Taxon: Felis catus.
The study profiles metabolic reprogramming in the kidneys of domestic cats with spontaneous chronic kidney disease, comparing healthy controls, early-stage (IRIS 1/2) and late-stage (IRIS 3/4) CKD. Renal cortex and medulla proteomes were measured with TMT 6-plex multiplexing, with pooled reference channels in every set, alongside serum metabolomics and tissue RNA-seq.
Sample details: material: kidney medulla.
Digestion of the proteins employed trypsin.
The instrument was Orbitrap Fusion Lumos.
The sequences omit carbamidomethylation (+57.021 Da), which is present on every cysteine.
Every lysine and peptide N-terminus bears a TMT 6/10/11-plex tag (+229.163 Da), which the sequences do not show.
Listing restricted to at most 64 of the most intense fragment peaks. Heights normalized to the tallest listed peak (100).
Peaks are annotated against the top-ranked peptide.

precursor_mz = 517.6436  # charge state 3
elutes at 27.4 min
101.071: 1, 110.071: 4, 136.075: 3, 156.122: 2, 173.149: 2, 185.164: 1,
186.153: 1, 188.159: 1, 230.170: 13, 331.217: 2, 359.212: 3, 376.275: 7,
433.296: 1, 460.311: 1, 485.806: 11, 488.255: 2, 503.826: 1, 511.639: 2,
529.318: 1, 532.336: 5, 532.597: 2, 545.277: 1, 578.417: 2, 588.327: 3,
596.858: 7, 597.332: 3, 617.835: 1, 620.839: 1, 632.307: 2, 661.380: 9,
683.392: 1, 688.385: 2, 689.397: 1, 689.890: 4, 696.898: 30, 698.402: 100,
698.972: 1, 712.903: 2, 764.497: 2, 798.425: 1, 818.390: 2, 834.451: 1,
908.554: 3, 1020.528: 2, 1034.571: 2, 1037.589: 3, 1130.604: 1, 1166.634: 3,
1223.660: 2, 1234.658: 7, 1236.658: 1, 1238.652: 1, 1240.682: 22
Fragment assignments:
230.170 → cleaved tag
596.858 → y6^2+
376.275 → y1
532.336 → y5^2+
588.327 → b6^2+
359.212 → b1
632.307 → b4
511.639 → parent-H2O^3+
818.390 → b5
488.255 → b2
331.217 → a1
460.311 → y3^2+
503.826 → y4^2+
545.277 → b3
Matches:
  EEGSWKK | good
Modifications: only the fixed ones
Formula: C62[13C]12H118N13[15N]3O19
Monoisotopic mass: 1549.9073 Da
Precursor error: +1.1 ppm
Intensity explained: 17%
Source protein: Sodium/potassium-transporting ATPase subunit beta (ATP1B1, A0ABI7W9M3)
Protein's organism: Felis catus
Stretches of unproven order: none